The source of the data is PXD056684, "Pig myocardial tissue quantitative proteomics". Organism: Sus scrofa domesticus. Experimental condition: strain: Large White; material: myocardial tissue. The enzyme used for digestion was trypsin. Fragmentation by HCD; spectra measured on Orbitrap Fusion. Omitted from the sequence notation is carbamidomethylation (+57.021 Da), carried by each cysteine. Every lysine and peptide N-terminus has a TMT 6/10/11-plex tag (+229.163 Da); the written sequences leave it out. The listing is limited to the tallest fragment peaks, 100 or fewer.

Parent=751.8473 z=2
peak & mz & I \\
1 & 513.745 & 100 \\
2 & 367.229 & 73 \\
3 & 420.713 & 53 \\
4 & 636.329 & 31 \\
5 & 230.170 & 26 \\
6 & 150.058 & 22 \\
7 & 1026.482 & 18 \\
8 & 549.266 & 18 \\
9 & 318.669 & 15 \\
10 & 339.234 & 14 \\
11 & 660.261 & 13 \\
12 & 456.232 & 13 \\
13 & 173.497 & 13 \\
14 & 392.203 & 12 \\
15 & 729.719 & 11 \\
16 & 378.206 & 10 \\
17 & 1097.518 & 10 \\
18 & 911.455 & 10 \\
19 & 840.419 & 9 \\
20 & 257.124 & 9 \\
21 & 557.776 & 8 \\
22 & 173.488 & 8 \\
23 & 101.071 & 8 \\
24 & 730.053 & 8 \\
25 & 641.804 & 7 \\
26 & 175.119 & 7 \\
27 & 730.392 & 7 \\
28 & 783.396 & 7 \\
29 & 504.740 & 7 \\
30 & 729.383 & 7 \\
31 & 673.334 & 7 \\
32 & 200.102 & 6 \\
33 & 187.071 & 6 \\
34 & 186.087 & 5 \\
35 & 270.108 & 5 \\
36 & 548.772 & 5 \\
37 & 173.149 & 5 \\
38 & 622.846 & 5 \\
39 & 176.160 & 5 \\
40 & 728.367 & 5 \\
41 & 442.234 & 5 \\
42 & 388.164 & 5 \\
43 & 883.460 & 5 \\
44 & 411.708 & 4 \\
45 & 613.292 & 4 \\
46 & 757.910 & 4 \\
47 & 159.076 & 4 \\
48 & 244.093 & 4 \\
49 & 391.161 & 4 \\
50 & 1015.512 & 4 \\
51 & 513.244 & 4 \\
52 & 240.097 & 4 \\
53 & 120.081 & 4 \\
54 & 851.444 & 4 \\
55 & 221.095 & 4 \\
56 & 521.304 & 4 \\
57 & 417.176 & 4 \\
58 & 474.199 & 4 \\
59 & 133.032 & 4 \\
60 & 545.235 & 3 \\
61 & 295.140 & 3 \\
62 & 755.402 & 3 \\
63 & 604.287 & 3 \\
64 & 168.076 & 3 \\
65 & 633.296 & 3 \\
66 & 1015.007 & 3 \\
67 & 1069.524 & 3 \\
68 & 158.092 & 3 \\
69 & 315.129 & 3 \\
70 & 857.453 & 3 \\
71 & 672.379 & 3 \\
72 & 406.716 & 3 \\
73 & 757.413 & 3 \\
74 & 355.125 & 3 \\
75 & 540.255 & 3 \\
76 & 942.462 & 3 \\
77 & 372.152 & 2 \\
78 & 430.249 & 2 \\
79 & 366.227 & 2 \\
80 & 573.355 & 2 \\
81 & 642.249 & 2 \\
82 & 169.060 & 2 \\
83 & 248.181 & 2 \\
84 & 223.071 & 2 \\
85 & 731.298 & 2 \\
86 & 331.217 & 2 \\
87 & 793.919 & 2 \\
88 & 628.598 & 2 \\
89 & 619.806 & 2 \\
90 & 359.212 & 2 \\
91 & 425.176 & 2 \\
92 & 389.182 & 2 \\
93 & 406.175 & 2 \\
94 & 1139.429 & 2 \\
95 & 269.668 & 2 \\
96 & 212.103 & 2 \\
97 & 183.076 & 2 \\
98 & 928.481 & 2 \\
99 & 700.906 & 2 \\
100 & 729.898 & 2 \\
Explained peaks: 101.071 (immonium Q); 120.081 (immonium F); 150.058 (y1); 158.092 (int QG-CO); 159.076 (int AD-CO); 186.087 (int QG); 187.071 (int AD); 200.102 (int AQ); 221.095 (y2); 230.170 (cleaved tag); 244.093 (int GAD); 257.124 (int AQG); 270.108 (int PGD); 315.129 (int DAQ); 339.234 (a1); 367.229 (b1); 372.152 (int DAQG); 388.164 (y4-H2O); 391.161 (int DFGA); 406.175 (y4); 411.708 (b6-H2O^2); 417.176 (int PGDF); 420.713 (b6^2); 456.232 (b7^2); 474.199 (int PGDFG); 504.740 (b8-H2O^2); 513.745 (b8^2); 521.304 (b3); 540.255 (b9-H2O^2); 545.235 (int PGDFGA); 549.266 (b9^2); 604.287 (b10-H2O^2); 613.292 (b10^2); 633.296 (b11-NH3^2); 636.329 (b4); 641.804 (b11^2); 755.402 (a5); 783.396 (b5); 840.419 (b6); 883.460 (a7); 911.455 (b7); 1026.482 (b8); 1069.524 (a9); 1097.518 (b9)
Putative peptide: HPGDFGADAQGAM (99%)
PTMs: only the fixed ones
Molecular formula: C61[13C]4H96N17[15N]O21S
Calculated mass: 1501.6823 Da
Precursor mass error: -1.5 ppm
Intensity explained: 68%
Measured neutral mass: 1501.680 Da
Residues whose order the peaks leave open: P2-G3